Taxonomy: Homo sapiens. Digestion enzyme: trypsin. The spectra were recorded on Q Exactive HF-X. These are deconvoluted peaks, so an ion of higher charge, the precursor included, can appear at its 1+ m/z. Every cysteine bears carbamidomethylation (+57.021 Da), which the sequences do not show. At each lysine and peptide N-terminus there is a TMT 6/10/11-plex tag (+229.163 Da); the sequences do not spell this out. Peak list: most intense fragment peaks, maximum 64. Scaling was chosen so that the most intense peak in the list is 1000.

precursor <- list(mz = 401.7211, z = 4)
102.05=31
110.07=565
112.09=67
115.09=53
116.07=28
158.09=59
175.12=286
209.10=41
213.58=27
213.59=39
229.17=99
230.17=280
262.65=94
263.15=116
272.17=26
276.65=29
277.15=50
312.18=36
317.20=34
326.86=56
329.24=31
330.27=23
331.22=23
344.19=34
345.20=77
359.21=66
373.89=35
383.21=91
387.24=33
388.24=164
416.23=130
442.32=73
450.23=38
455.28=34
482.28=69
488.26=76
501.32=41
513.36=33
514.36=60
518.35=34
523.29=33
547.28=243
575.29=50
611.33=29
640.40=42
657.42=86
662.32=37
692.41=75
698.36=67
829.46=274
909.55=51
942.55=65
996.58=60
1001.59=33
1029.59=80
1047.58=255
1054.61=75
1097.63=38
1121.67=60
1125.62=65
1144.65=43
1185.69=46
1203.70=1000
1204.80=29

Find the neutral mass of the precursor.
Neutral mass: 1602.855 Da; formula: (m/z − 1.00728) × 4.

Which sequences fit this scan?
EESSIHCKR - confident

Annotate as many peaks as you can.
110.07 -> immonium H; 175.12 -> y1+; 230.17 -> cleaved tag; 829.46 -> y4+; 1029.59 -> y6+; 488.26 -> b2+; 692.41 -> y3+; 112.09 -> immonium R-NH3; 359.21 -> b1+; 942.55 -> y5+; 514.36 -> y2-H2O+; 158.09 -> y1-NH3+; 575.29 -> b3+; 662.32 -> b4+; 102.05 -> immonium E; 331.22 -> a1+

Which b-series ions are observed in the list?
b1, b2, b3 and b4.

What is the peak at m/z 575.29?
Peak m/z 575.29 -> b3+: the first 3 residues (EES), charge 1+.

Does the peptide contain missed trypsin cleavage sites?
Number missed: 1, directly after K8.